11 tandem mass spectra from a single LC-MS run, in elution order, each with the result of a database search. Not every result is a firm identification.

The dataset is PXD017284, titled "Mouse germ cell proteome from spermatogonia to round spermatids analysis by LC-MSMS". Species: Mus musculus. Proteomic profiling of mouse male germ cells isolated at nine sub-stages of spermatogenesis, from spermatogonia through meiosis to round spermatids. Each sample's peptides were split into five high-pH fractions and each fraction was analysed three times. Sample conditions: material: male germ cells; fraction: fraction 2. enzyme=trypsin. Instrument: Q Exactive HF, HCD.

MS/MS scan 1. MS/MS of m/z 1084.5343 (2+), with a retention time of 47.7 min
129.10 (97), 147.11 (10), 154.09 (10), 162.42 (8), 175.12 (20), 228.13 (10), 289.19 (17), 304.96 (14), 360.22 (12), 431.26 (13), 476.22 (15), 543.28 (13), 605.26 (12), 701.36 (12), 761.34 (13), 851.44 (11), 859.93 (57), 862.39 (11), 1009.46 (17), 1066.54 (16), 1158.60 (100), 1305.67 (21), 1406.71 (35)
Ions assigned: 147.11 = y1 +K, 289.19 = y3 +AA, 360.22 = y4 +A, 431.26 = y5 +A, 1158.60 = y13, 1305.67 = y14 +F, 1406.71 = y15 +T, 476.22 = b4, 605.26 = b5 +E, 761.34 = b7 +GV, 862.39 = b8 +T, 1009.46 = b9 +F, 129.10 = y1-H2O
Peptide call: SMKEEGVTFPSAGSQTVAAAAK as its M+1 isotope
Confidence: very likely, 90%

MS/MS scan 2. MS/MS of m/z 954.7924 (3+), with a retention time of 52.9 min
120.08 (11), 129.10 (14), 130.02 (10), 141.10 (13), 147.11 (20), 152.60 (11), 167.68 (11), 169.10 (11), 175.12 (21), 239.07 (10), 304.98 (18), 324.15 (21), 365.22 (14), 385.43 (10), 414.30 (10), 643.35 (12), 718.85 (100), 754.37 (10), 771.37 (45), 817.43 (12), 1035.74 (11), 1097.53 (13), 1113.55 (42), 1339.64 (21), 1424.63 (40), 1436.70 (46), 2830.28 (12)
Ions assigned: 175.12 = y1 +R, 643.35 = y6, 817.43 = y8 +SS, 1113.55 = y11 +PAQ, 1339.64 = y13 +PE, 1436.70 = y14 +P, 718.85 = y14^2+, 754.37 = y15^2+ +A, 771.37 = b7, 1424.63 = b13, 141.10 = int PA-CO, 169.10 = int PA, 324.15 = int PPE, 120.08 = imm F
Peptide call: ANTLSHFPVEC(cam)PAPPEPAQSSPGVSQR as its M+2 isotope
Confidence: very likely, 90%

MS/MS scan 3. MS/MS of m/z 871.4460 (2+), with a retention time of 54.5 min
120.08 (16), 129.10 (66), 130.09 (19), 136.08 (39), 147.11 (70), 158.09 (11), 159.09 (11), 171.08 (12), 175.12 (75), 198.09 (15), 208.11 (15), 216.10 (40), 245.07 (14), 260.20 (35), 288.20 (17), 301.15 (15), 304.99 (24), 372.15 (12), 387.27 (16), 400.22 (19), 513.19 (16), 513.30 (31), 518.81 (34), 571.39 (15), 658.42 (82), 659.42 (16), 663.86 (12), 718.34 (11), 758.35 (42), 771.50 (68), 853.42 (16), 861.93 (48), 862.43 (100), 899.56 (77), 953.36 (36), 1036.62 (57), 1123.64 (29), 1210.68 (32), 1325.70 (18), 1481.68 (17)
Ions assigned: 175.12 = y1 +R, 288.20 = y2 +L, 387.27 = y3 +V, 571.39 = y5 +AL, 658.42 = y6 +S, 771.50 = y7 +I, 899.56 = y8 +Q, 1036.62 = y9 +H, 518.81 = y9^2+, 1123.64 = y10 +S, 1210.68 = y11 +S, 1325.70 = y12 +D, 216.10 = b2 +QS, 158.09 = y1-NH3, 198.09 = b2-H2O, 513.19 = b5-H2O, 953.36 = b9-NH3, 718.34 = b14-H2O^2+, 861.93 = precursor-H2O^2+, 862.43 = precursor-NH3^2+, 245.07 = int ED, 400.22 = int QISA
Peptide call: QSAEDSSHQISALVLR as its M+1 isotope
Confidence: near certain, 99%

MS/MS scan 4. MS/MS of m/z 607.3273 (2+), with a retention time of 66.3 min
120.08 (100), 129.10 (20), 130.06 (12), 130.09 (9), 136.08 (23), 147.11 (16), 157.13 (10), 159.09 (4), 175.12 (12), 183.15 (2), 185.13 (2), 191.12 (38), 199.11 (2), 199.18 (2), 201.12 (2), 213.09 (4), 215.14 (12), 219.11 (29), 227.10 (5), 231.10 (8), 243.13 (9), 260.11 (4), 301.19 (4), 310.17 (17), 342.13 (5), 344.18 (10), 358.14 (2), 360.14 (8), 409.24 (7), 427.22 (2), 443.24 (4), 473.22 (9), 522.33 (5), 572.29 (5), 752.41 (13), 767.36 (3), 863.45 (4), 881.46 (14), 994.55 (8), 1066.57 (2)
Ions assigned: 147.11 = y1 +K, 310.17 = y2 +Y, 409.24 = y3 +V, 522.33 = y4 +L, 752.41 = y6 +TE, 881.46 = y7 +E, 994.55 = y8 +I, 219.11 = b2 +FA, 129.10 = y1-H2O, 130.09 = y1-NH3, 863.45 = y7-H2O, 191.12 = a2, 157.13 = int AI-CO, 185.13 = int AI, 213.09 = int ET-H2O, 215.14 = int IE-CO, 231.10 = int ET, 243.13 = int IE, 342.13 = int ETE-H2O, 344.18 = int IET, 360.14 = int ETE, 473.22 = int IETE, 120.08 = imm F, 136.08 = imm Y
Peptide call: FAIETELVYK as its M+1 isotope
Confidence: near certain, 99%

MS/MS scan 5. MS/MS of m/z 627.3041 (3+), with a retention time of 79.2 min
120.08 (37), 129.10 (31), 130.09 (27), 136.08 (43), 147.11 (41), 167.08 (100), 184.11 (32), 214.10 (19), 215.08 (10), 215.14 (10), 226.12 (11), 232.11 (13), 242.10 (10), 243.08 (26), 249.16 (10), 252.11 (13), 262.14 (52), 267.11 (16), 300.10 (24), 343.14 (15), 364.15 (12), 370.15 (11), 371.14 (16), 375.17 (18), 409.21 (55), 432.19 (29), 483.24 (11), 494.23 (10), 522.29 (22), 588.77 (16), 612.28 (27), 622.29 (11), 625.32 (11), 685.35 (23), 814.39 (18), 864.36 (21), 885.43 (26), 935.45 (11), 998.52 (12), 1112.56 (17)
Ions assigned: 147.11 = y1 +K, 262.14 = y2 +D, 409.21 = y3 +F, 522.29 = y4 +L, 685.35 = y5 +Y, 814.39 = y6 +E, 885.43 = y7 +A, 998.52 = y8 +L, 1112.56 = y9 +N, 625.32 = y10^2+ +H, 129.10 = y1-H2O, 130.09 = y1-NH3, 242.10 = b2-H2O, 243.08 = b2-NH3, 300.10 = b3-NH3, 370.15 = b4-H2O, 371.14 = b4-NH3, 483.24 = b5-H2O, 612.28 = b6-H2O, 375.17 = b7-H2O^2+, 864.36 = b8-NH3, 432.19 = b8-H2O^2+, 588.77 = b11-H2O^2+, 232.11 = a2, 252.11 = int HN, 267.11 = int EH, 364.15 = int AEY, 494.23 = int IEHN, 120.08 = imm F, 136.08 = imm Y
Peptide call: QMGAIEHNLAEYLFDK as its M+1 isotope
Confidence: near certain, 99%

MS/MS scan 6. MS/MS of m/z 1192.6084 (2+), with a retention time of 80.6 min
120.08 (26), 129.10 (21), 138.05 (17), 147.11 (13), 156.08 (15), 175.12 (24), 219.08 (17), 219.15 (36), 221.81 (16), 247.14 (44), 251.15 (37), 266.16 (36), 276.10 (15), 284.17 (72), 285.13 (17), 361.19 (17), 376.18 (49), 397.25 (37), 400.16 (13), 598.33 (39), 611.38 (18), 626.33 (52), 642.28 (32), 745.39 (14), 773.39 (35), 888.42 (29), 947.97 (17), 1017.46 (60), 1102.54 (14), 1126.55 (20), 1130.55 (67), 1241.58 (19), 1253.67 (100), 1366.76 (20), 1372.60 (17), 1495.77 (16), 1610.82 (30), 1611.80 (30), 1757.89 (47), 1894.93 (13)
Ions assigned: 147.11 = y1 +K, 284.17 = y2 +H, 397.25 = y3 +L, 611.38 = y5 +TI, 1253.67 = y11, 1366.76 = y12 +L, 1610.82 = y14 +DE, 1757.89 = y15 +F, 1894.93 = y16 +H, 947.97 = y16^2+, 247.14 = b2 +FV, 376.18 = b3 +E, 626.33 = b5 +LH, 773.39 = b6 +F, 888.42 = b7 +D, 1017.46 = b8 +E, 1130.55 = b9 +L, 129.10 = y1-H2O, 266.16 = y2-H2O, 219.15 = a2, 598.33 = a5, 251.15 = int LH, 285.13 = int HF, 400.16 = int HFD, 120.08 = imm F
Peptide call: FVELHFDELPSSELETILHK as its M+1 isotope
Confidence: near certain, 99%

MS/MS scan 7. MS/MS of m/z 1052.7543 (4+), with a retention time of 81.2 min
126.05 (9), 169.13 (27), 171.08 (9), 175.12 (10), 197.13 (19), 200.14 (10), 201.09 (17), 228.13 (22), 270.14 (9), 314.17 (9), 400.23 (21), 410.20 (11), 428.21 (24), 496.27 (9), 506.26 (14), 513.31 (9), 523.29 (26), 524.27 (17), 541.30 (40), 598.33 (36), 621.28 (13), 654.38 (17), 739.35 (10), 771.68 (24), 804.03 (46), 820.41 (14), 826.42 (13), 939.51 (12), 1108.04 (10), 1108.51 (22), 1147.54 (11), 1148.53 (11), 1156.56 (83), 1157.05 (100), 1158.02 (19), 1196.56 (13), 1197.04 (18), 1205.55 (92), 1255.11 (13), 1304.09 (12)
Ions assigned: 175.12 = y1 +R, 400.23 = y3 +PQ, 598.33 = y5 +PT, 771.68 = y20^3+, 1205.55 = y21^2+ +P, 804.03 = y21^3+, 201.09 = b2 +EA, 314.17 = b3 +L, 428.21 = b4 +N, 541.30 = b5 +I, 654.38 = b6 +I, 826.42 = b8 +GD, 939.51 = b9 +I, 1108.04 = y20-H3PO4^2+, 1156.56 = y21-H3PO4^2+, 1197.04 = y21-NH3^2+, 410.20 = b4-H2O, 523.29 = b5-H2O, 524.27 = b5-NH3, 169.13 = int PV-CO, 197.13 = int PV, 200.14 = int LN-CO, 228.13 = int LN, 506.26 = int PPPVD, 621.28 = int PPPVDD
Peptide call: EALNIIGDISTSTVSTPVPPPVDDTWLQNTSGHS(ph)PTPQR
Confidence: likely, 65%
Alternatives: EALNIIGDISTSTVSTPVPPPVDDTWLQNTS(ph)GHSPTPQR (long shot, 15%)

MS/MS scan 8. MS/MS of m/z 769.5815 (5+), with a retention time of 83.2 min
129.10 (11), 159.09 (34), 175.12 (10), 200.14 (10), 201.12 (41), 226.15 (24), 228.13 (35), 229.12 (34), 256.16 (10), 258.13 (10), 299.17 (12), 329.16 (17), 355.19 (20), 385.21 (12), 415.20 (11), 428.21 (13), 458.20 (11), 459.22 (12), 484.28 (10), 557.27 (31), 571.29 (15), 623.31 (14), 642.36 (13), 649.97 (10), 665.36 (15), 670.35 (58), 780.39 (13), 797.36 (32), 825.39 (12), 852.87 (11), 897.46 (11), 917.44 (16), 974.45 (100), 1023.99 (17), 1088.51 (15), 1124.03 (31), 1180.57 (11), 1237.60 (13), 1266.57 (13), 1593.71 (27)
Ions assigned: 175.12 = y1 +R, 665.36 = y5, 780.39 = y6 +D, 917.44 = y7 +H, 459.22 = y7^2+, 1266.57 = y10 +GYE, 1593.71 = y13 +PTE, 797.36 = y13^2+, 974.45 = y16^2+ +PKE, 649.97 = y16^3+, 1023.99 = y17^2+ +V, 1088.51 = y18^2+ +E, 1124.03 = y19^2+ +A, 1180.57 = y20^2+ +L, 1237.60 = y21^2+ +N, 825.39 = y21^3+, 229.12 = b2 +VE, 415.20 = b3 +W, 557.27 = b5 +AA, 670.35 = b6 +L, 852.87 = y14-H2O^2+, 201.12 = a2, 642.36 = a6, 200.14 = int VQ-CO, 226.15 = int PK, 228.13 = int VQ, 256.16 = int AAL, 299.17 = int VQA, 428.21 = int NLAE, 458.20 = int EWAA, 159.09 = imm W
Peptide call: VEWAALVQAADTLNLAEVPKEPTEGYEHDETFLR as its M+2 isotope
Confidence: very likely, 90%

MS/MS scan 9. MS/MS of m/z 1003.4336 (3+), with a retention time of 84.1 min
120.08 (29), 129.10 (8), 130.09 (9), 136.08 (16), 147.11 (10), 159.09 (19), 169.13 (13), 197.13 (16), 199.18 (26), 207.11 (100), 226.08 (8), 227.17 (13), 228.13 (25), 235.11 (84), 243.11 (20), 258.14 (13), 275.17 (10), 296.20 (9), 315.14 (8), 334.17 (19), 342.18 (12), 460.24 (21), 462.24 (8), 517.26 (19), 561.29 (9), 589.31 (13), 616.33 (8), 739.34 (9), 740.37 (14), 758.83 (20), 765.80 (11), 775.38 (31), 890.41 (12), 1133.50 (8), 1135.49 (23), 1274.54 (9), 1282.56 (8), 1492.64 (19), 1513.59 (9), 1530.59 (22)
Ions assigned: 147.11 = y1 +K, 275.17 = y2 +Q, 589.31 = y5 +GAW, 775.38 = y6 +W, 890.41 = y7 +D, 1133.50 = y9 +QD, 1492.64 = y12 +PFD, 1135.49 = y19^2+, 235.11 = b2 +SF, 334.17 = b3 +V, 462.24 = b4 +Q, 739.34 = b6 +NY, 129.10 = y1-H2O, 130.09 = y1-NH3, 258.14 = y2-NH3, 207.11 = a2, 169.13 = int PV-CO, 197.13 = int PV, 228.13 = int VQ, 243.11 = int QN, 296.20 = int PVV, 342.18 = int VQN, 120.08 = imm F, 136.08 = imm Y, 159.09 = imm W
Peptide call: SFVQNYPVVSIEDPFDQDDWGAWQK with a calcium ion in place of two protons (+37.947 Da); the site is not settled
Confidence: toss-up, 40%

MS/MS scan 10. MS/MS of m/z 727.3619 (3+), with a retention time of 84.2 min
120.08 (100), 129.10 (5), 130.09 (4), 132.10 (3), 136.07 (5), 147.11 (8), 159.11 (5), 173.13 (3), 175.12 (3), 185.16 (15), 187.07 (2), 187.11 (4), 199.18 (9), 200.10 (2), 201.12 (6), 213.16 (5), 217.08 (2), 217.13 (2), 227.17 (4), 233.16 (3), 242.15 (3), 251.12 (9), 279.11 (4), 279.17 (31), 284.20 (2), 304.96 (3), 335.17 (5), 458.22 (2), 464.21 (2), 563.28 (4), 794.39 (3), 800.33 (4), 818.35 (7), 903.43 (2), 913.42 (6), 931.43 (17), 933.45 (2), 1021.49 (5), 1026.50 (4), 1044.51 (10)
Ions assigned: 147.11 = y1 +K, 335.17 = y3 +GM, 464.21 = y4 +E, 563.28 = y5 +V, 933.45 = y8 +QEI, 213.16 = b2 +VI, 129.10 = y1-H2O, 130.09 = y1-NH3, 185.16 = a2
Peptide call: VIQGDGVDINTLQEIVEGMK and a sodium ion in place of a proton (+21.982 Da), position not fixed by the fragments
Confidence: toss-up, 40%

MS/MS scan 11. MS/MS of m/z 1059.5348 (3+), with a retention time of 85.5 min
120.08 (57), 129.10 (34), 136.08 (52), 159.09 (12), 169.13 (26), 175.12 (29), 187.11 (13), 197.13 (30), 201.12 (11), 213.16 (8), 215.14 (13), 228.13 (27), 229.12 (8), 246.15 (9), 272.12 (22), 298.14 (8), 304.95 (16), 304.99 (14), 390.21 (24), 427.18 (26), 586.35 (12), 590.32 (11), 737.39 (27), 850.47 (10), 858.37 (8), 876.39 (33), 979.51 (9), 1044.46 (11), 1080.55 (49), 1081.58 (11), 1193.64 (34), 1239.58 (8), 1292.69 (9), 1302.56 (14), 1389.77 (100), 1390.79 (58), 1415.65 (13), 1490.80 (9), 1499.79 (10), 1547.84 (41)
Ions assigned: 175.12 = y1 +R, 390.21 = y4 +GGT, 590.32 = y6 +SL, 737.39 = y7 +F, 850.47 = y8 +I, 979.51 = y9 +E, 1080.55 = y10 +T, 1193.64 = y11 +I, 1292.69 = y12 +V, 1389.77 = y13 +P, 1490.80 = y14 +T, 1547.84 = y15 +G, 876.39 = b8, 1044.46 = b10 +PA, 1302.56 = b12 +EE, 1415.65 = b13 +I, 858.37 = b8-H2O, 169.13 = int PV-CO, 187.11 = int VS, 197.13 = int PV, 201.12 = int SL, 213.16 = int VI, 215.14 = int IT, 228.13 = int IGG, 298.14 = int PAE, 427.18 = int PAEE, 120.08 = imm F
Peptide call: KDDVSETTPAEEIGGVGTPVITEIFSLGGTR as its M+1 isotope
Confidence: very likely, 90%